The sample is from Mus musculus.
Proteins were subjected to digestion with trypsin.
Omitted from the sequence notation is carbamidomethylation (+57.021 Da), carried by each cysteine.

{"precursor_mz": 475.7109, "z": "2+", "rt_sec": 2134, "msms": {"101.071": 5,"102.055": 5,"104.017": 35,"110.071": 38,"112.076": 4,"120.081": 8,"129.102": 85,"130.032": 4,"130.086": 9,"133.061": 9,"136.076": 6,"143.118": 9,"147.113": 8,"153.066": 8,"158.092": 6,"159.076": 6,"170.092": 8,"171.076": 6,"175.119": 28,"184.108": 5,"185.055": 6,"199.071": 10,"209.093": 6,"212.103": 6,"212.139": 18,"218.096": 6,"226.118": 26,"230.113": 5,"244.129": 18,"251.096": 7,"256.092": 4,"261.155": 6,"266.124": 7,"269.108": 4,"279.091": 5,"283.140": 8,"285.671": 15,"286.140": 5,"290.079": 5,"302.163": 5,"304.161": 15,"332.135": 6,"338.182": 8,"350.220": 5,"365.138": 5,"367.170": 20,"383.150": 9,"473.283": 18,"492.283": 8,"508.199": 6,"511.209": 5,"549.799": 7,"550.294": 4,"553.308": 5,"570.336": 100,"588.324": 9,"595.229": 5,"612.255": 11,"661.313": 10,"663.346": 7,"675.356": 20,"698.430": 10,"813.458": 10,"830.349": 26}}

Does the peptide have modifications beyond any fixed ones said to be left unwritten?
None.

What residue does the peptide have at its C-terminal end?
Residue: arginine (R).

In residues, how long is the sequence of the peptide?
A total of 7 residues.

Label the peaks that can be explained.
mz,ion
175.119,y1
338.182,y2
588.324,y4
675.356,y5
158.092,y1-NH3
595.229,b5-H2O
110.071,imm(H)
136.076,imm(Y)

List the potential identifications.
DCSLHYR
Chance of being right: 90%
Next best: none close

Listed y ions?
y1, y2, y4 and y5.

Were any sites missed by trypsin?
It has none.

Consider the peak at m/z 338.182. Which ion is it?
The identity of the m/z 338.182 peak is y2: the last 2 residues (YR), charge 1+.

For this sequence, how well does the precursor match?
The expected m/z is 475.7111, making the error -0.4 ppm.